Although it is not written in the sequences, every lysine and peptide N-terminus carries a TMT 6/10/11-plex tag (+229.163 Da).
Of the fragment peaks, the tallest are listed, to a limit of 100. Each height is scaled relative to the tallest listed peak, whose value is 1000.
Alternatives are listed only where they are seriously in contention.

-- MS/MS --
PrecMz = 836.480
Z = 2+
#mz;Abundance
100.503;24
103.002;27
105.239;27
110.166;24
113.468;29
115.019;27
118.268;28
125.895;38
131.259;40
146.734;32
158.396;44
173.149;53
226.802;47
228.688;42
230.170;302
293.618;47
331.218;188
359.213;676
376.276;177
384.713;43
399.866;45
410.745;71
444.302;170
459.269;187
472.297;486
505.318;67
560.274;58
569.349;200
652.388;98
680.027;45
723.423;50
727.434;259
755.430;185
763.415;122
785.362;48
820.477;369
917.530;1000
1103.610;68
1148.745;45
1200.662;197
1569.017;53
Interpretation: ELPWPPAFEK
Confidence: 0.99
Calculated monoisotopic mass: 1670.9438 Da
Cleavages seen: 9 of 9
From protein: Dipeptidyl peptidase 3 (DPP3, A0A8C0NJ31)
Residues: 376-385
Protein's organism: Canis lupus
Neutral mass: 1670.945 Da
Matched peaks: 376.276 (y1), 505.318 (y2), 652.388 (y3), 723.423 (y4), 820.477 (y5), 410.745 (y5 2+), 917.530 (y6), 459.269 (y6 2+), 1103.610 (y7), 1200.662 (y8), 359.213 (b1), 472.297 (b2), 569.349 (b3), 755.430 (b4), 331.218 (a1), 444.302 (a2), 727.434 (a4), 230.170 (intact tag)

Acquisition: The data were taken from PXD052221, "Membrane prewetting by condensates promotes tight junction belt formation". The sample originates from Canis lupus familiaris. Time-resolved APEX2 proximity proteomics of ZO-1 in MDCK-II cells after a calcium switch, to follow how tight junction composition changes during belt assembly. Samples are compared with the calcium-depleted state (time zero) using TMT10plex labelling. Conditions of this sample: strain: MDCK-II. Digestion was done with trypsin. The measurements were made on Orbitrap Fusion Lumos.